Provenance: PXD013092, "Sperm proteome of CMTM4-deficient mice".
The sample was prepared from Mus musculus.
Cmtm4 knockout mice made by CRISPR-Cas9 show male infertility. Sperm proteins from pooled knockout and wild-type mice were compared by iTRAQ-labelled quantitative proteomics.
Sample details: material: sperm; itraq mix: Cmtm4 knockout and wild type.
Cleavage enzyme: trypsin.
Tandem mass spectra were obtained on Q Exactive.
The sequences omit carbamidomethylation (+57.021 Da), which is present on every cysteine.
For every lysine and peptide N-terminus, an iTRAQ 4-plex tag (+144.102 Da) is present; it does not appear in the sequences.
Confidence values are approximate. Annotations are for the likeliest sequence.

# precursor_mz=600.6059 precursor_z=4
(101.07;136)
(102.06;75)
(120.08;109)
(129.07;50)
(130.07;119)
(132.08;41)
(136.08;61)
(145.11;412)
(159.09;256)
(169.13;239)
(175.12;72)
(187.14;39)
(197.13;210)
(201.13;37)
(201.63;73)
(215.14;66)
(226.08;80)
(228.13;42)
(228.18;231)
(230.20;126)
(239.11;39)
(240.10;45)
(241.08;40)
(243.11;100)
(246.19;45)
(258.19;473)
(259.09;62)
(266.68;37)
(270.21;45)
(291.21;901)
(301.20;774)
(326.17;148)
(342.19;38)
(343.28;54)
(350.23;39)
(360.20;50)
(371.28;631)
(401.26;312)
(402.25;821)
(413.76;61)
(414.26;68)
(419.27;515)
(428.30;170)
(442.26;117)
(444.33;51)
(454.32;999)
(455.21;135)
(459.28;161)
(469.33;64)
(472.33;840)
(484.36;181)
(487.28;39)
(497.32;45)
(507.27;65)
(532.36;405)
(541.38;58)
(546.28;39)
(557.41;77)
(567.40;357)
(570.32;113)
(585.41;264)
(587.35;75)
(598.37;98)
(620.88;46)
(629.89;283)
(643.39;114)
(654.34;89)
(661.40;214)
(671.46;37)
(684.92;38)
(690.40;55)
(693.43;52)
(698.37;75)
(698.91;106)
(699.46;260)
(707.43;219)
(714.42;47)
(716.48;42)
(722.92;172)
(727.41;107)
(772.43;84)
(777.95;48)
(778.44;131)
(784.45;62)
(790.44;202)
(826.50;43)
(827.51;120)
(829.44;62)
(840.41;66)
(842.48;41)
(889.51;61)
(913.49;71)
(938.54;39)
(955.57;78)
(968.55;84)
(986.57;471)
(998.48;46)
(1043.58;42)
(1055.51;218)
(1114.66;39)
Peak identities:
291.21: y1 +K
419.27: y2 +Q
532.36: y3 +L
266.68: y3^2+
661.40: y4 +E
790.44: y5 +E
889.51: y6 +V
986.57: y7 +P
629.89: y8^2+ +K
722.92: y9^2+ +W
258.19: b1 +L
371.28: b2 +I
472.33: b3 +T
585.41: b4 +I
699.46: b5 +N
827.51: b6 +Q
955.57: b7 +Q
707.43: b9^2+ +WK
401.26: y2-18
402.25: y2-17
201.63: y2-17^2+
643.39: y4-18
772.43: y5-18
968.55: y7-18
620.88: y8-18^2+
714.42: y9-17^2+
777.95: y10-18^2+
778.44: y10-17^2+
842.48: y11-17^2+
454.32: b3-18
567.40: b4-18
938.54: b7-17
698.91: b9-17^2+
230.20: a1
343.28: a2
444.33: a3
557.41: a4
671.46: a5
169.13: int. PV-28
187.14: int. IT-28
197.13: int. PV
215.14: int. IT
228.13: int. IN
241.08: int. EE-18
243.11: int. NQ
259.09: int. EE
326.17: int. PVE
455.21: int. PVEE
459.28: int. WK
469.33: int. KPV
587.35: int. QWK
598.37: int. KPVE
101.07: immonium Q
102.06: immonium E
159.09: immonium W
145.11: tag ion
Ranked matches:
1. LITINQQWKPVEELQK: 99%
Elemental formula: C102[13C]9H183N26[15N]3O29
Precursor mass error: -0.2 ppm
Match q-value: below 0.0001
Protein's organism: Mus musculus
Order not fixed by the main ion series: none